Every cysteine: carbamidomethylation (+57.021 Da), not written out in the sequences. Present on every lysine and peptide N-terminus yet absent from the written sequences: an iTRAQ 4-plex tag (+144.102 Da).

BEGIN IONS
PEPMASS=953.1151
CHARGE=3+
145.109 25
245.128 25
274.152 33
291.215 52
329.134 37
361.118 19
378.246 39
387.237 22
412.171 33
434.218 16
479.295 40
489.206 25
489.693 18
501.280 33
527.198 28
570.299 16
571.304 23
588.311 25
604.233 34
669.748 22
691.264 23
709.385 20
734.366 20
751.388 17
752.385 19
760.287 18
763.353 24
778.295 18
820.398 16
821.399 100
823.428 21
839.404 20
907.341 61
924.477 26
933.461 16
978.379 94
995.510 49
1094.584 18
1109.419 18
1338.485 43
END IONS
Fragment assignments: 291.22 y1, 378.25 y2, 479.30 y3, 709.39 y5, 823.43 y6, 924.48 y7, 995.51 y8, 1094.58 y9, 489.21 b3, 604.23 b4, 691.26 b5, 778.30 b6, 907.34 b7, 978.38 b8, 1109.42 b9, 1338.49 b11, 760.29 b6-H2O, 361.12 int. MND, 145.11 cleaved tag
Proposed peptide: NDDDSSEAMNDILAQVATNTETSK (confident)
Modified residues: only the fixed ones
Precursor mass error: +2.1 ppm
Matched intensity: 53%
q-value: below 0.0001

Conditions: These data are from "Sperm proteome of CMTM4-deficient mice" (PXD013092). Sample origin: Mus musculus. Digestion of the proteins employed trypsin. The data come from Q Exactive.